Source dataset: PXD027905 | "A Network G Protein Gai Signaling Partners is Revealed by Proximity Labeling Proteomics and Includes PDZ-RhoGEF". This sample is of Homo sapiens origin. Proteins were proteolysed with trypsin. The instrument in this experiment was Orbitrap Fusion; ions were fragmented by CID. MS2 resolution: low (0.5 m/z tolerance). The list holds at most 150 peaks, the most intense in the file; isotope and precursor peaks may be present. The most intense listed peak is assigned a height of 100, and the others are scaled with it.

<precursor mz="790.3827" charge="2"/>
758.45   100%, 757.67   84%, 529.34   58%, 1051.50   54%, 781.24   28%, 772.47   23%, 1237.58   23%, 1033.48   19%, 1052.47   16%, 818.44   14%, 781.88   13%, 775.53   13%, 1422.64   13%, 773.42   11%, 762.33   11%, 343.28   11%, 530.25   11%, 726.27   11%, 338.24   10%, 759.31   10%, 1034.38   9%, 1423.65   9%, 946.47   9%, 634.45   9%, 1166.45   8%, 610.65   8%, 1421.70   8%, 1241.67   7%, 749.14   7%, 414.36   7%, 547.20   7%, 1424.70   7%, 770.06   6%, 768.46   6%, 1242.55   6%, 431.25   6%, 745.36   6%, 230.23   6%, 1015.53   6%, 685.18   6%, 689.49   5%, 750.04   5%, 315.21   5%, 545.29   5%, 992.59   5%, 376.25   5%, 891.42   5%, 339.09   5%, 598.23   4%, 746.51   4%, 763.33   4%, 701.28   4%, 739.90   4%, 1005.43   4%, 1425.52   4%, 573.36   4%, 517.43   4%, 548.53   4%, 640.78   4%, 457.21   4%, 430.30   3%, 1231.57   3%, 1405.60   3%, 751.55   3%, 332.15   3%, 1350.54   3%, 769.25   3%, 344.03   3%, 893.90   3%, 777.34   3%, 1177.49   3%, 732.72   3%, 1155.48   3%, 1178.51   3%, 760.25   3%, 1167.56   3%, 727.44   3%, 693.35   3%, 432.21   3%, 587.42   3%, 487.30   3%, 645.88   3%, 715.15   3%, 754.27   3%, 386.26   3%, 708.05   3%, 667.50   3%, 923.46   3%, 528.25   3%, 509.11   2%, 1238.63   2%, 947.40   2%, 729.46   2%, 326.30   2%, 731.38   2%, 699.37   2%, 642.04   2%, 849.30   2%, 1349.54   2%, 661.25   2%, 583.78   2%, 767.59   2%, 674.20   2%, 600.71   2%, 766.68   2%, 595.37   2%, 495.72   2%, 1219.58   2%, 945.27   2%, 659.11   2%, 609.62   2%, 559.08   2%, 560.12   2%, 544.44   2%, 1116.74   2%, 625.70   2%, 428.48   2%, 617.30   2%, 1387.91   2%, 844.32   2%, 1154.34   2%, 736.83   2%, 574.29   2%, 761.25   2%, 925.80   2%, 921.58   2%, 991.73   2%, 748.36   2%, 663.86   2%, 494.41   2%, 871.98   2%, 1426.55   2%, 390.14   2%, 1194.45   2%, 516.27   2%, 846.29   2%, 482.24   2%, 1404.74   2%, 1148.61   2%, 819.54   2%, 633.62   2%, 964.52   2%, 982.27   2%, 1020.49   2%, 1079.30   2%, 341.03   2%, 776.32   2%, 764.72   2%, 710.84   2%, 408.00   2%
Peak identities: 315.21 = a1+ | 332.15 = y3-NH3+ | 343.28 = b1+ | 386.26 = a2+ | 414.36 = b2+ | 529.34 = b3+ | 617.30 = y6-NH3+ | 634.45 = y6+ | 689.49 = b4+ | 745.36 = y7-NH3+ | 762.33 = y7+ | 763.33 = y7+ iso1 | 781.24 = prec-H2O++ | 818.44 = b5+ | 819.54 = b5+ iso1 | 891.42 = y8+ | 946.47 = b6+ | 947.40 = b6+ iso1 | 1015.53 = b7-H2O+ | 1033.48 = b7+ | 1034.38 = b7+ iso1 | 1051.50 = y9+ | 1052.47 = y9+ iso1 | 1166.45 = y10+ | 1167.56 = y10+ iso1 | 1219.58 = y11-H2O+ | 1231.57 = b9+ | 1237.58 = y11+ | 1238.63 = y11+ iso1 | 1405.60 = b11+
Putative IDs:
1. (+229.16)-LADC(+57.02)EQSPTSSR: 99%
Precursor mass error: -0.1 ppm
Bonds covered: 9 of 11
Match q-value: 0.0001
Taxon: Homo sapiens
Residues the ladder does not order: P8-T9